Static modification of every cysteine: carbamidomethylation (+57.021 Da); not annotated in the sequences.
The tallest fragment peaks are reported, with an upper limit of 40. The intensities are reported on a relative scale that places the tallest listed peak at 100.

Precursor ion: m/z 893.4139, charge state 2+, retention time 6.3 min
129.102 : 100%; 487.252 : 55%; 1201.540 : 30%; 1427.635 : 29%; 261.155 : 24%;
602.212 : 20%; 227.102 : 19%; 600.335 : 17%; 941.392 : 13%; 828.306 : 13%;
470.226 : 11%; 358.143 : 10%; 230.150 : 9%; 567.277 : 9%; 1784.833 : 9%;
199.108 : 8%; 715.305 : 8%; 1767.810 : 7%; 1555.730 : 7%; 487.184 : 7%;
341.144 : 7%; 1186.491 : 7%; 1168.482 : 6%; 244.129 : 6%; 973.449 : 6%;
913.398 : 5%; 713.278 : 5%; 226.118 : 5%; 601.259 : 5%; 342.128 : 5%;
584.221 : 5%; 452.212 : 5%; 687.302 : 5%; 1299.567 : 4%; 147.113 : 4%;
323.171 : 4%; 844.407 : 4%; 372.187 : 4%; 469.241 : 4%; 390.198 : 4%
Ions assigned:
* 129.102 = y1-H2O+
* 487.252 = y4+
* 1201.540 = y10+
* 1427.635 = y12+
* 261.155 = y2+
* 602.212 = int(PMEED)
* 227.102 = int(PE)
* 600.335 = y5+
* 470.226 = y4-NH3+
* 358.143 = int(EPM)
* 230.150 = int(TK)
* 567.277 = b5-H2O+
* 199.108 = int(PE-CO)
* 1555.730 = y13+
* 487.184 = int(EPME)
* 341.144 = int(PEN)
* 1186.491 = b10+
* 1168.482 = b10-H2O+
* 244.129 = y2-NH3+
* 973.449 = y8+
* 713.278 = int(PEPMEE)
* 1299.567 = b11+
* 147.113 = y1+
* 844.407 = y7+
* 372.187 = y3-H2O+
* 469.241 = y4-H2O+
* 390.198 = y3+
Proposed sequence: ETKPEPMEEDLPENK, probability 0.99
PTMs: none
Monoisotopic mass: 1784.8138 Da
Precursor error: -0.3 ppm
Share of listed intensity explained: 82%
Backbone bonds with an ion: 10 of 14
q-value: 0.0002
Stretches of unproven order: E1-T2, P4-E5, P6-M7, E9-D10

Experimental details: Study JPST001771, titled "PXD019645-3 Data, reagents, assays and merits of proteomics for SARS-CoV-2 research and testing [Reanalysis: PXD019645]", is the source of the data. The sample: material: cells. Proteins were proteolysed with trypsin. Instrument | Orbitrap Fusion Lumos.